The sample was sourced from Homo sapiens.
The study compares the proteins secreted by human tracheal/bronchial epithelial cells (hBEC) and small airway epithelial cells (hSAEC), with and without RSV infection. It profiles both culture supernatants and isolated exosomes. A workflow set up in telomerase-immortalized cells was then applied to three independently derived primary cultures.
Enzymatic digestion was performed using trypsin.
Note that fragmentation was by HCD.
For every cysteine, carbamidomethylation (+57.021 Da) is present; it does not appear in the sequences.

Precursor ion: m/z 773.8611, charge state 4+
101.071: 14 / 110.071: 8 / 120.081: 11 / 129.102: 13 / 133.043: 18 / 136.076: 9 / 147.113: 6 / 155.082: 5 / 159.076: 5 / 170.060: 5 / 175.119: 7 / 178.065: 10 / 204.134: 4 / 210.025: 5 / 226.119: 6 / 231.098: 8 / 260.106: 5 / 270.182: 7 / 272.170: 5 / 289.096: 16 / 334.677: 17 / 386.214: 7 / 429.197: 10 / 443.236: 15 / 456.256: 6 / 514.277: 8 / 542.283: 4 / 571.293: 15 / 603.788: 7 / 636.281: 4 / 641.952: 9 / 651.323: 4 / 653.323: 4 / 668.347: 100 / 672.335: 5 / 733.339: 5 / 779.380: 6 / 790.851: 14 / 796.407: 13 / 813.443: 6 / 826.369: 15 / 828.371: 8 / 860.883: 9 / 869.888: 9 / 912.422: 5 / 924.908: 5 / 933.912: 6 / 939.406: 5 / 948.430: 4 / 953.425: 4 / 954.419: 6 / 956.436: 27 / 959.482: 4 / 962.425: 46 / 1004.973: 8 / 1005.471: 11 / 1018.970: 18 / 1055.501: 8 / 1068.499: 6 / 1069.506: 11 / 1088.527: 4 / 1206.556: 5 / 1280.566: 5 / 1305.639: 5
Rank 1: RLGEPCDQLHVCDASQGLVCQPGAGPGGR selected as M+1
Certainty: probable, 90%
Modified residues: only the fixed ones; Chemical formula: C125H203N43O43S3; Share of listed intensity explained: 78%; Organism: Homo sapiens; Order taken from the database: R1-E4, P5-D7, P26-G28
Fragment matches:
- y1, 175.119
- y4, 386.214
- y5, 443.236
- y6, 514.277
- y7, 571.293
- y8, 668.347
- y8 2+, 334.677
- y9, 796.407
- y11, 1055.501
- b4, 456.256
- b7, 828.371
- b8, 956.436
- b9, 1069.506
- b10, 1206.556
- b10 2+, 603.788
- b11, 1305.639
- b11 2+, 653.323
- b12 2+, 733.339
- b13 2+, 790.851
- b14 2+, 826.369
- b15 2+, 869.888
- b16 2+, 933.912
- b17 2+, 962.425
- b17 3+, 641.952
- b18 2+, 1018.970
- b19 2+, 1068.499
- y8-NH3, 651.323
- y9-NH3, 779.380
- b8-NH3, 939.406
- b15-H2O 2+, 860.883
- b16-H2O 2+, 924.908
- b17-H2O 2+, 953.425
- b23-H2O 2+, 1280.566
- internal PG, 155.082
- internal AS, 159.076
- internal QP, 226.119
- internal VC, 260.106
- internal GLV, 270.182
- internal CQ, 289.096
- immonium Q, 101.071
- immonium H, 110.071
- immonium C(cam), 133.043